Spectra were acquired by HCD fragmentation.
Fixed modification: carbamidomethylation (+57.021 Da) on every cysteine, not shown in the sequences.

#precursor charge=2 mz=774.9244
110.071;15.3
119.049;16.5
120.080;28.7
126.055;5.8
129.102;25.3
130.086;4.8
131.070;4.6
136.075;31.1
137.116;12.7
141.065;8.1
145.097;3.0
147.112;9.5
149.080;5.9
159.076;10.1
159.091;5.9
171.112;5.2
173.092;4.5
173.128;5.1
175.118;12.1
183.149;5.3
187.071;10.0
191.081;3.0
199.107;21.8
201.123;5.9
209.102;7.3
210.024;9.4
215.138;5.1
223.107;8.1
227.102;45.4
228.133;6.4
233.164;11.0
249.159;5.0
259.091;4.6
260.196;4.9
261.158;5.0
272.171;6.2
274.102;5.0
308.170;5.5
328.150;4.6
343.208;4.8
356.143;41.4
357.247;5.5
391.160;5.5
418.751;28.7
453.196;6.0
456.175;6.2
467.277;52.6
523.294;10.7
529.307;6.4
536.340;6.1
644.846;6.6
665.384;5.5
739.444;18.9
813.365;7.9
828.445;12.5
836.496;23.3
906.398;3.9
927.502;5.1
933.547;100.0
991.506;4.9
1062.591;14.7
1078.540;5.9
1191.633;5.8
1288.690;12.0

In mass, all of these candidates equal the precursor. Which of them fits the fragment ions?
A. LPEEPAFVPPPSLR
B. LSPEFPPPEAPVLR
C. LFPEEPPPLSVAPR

Choice C, LFPEEPPPLSVAPR. Per candidate, the matched b and y ions number 1 for A, 2 for B and 14 for C.

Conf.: 99%
Ion assignments: 175.12 is y1, 272.17 is y2, 343.21 is y3, 529.31 is y5, 739.44 is y7, 836.50 is y8, 418.75 is y8++, 933.55 is y9, 467.28 is y9++, 1062.59 is y10, 1191.63 is y11, 1288.69 is y12, 644.85 is y12++, 261.16 is b2, 233.16 is a2, 171.11 is internal-VA, 173.13 is internal-LS-CO, 199.11 is internal-PE-CO, 201.12 is internal-LS, 227.10 is internal-PE, 259.09 is internal-EE, 356.14 is internal-PEE, 453.20 is internal-PEEP, 120.08 is Imm-F